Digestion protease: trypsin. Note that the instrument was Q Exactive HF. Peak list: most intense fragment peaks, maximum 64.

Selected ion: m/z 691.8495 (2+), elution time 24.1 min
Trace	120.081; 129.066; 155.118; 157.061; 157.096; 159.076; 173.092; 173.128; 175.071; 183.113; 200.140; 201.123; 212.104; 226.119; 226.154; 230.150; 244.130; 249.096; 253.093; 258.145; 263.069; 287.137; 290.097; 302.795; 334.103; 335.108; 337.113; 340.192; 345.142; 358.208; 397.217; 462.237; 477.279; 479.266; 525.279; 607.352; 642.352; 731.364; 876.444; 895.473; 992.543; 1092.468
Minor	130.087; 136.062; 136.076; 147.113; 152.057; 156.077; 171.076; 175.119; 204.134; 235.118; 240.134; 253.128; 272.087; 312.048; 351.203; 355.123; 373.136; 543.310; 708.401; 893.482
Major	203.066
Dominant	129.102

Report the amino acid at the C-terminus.
K = lysine.

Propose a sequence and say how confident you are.
SDSTVGQTKQFGK - confident

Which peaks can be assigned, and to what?
129.102 y1-H2O | 203.066 b2 | 893.482 y8 | 373.136 b4-H2O | 204.134 y2 | 272.087 b3-H2O | 147.113 y1 | 240.134 internal-TVG-H2O | 351.203 y3 | 708.401 y6 | 130.087 y1-NH3 | 175.071 a2 | 992.543 y9 | 479.266 y4 | 462.237 y4-NH3 | 290.097 b3 | 876.444 y8-NH3 | 607.352 y5 | 258.145 internal-TVG | 358.208 internal-QTK | 120.081 F immonium

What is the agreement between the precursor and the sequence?
Error in ppm: +0.5 (calculated m/z 691.8492).